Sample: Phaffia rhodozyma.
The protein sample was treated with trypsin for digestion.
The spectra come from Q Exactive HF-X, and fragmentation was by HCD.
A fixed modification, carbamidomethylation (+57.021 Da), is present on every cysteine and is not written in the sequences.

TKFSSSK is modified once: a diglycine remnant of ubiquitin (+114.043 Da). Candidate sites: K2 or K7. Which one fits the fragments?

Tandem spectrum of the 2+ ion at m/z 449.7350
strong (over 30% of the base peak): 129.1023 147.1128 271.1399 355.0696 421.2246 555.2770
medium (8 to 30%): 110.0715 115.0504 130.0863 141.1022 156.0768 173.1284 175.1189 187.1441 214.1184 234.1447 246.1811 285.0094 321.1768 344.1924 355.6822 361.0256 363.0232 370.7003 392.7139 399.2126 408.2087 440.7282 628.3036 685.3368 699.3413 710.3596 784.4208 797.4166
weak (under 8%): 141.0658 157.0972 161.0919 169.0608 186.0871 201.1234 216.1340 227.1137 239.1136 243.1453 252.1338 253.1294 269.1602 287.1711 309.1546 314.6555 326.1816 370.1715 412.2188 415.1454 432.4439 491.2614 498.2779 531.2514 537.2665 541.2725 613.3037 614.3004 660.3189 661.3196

K2 is the modified position, so the peptide reads TK[GG]FSSSK. Supporting ion data: y1 at 147.1128, y4 at 408.2087 and y5 at 555.2770. Fit: K2, not K7.

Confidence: confident, 99%
Assigned peaks: y1-H2O 129.10 | y1-NH3 130.09 | y1 147.11 | y2-H2O 216.13 | y2 234.14 | y3 321.18 | b2-H2O 326.18 | b2 344.19 | y6++ 399.21 | y4 408.21 | precursor-H2O++ 440.73 | b3 491.26 | y5-H2O 537.27 | y5 555.28 | y6 797.42